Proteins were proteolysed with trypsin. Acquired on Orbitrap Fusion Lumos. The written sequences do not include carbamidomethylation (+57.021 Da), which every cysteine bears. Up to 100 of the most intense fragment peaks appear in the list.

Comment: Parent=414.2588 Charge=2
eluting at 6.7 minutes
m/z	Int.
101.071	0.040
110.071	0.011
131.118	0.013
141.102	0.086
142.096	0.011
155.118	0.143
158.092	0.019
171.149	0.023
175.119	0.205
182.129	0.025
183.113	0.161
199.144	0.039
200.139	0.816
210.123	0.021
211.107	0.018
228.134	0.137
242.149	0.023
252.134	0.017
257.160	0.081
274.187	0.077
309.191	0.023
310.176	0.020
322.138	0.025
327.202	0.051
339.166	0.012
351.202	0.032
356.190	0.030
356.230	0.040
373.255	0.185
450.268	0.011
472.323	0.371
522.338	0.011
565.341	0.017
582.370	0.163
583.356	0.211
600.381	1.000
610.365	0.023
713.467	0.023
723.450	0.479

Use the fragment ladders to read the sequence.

The 2+ precursor at m/z 414.2588 corresponds to a neutral mass of 826.503 Da.

For the y series, read from the C-terminus and start from water plus a proton (19.018):
y1 175.119: +156.101 = R
y2 274.187: +99.068 = V
y3 373.255: +99.068 = V
y4 472.323: +99.068 = V
y5 600.381: +128.058 = Q
y6 713.467: +113.086 = L/I
Mass difference, last y ion to MH+: 114.04 = N

The b series is read from the N-terminus and starts from a proton (1.007):
b2 228.134: +227.127 = a gap that fits A + R, or L/I + N, or Q + V (order open)
b3 356.190: +128.056 = Q

It matches NIQVVVR, which is 826.502 Da by calculation. Note that the steps do not separate L from I.

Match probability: 0.99
Explained peaks: imm Q 101.071, y1-17 158.092, VV-28 internal 171.149, y1 175.119, VV internal 199.144, a2 200.139, b2-18 210.123, b2-17 211.107, b2 228.134, IQ internal 242.149, y2-17 257.160, y2 274.187, QVV internal 327.202, b3-17 339.166, b3 356.190, y3-17 356.230, y3 373.255, y4 472.323, y5-17 583.356, y5 600.381, y6 713.467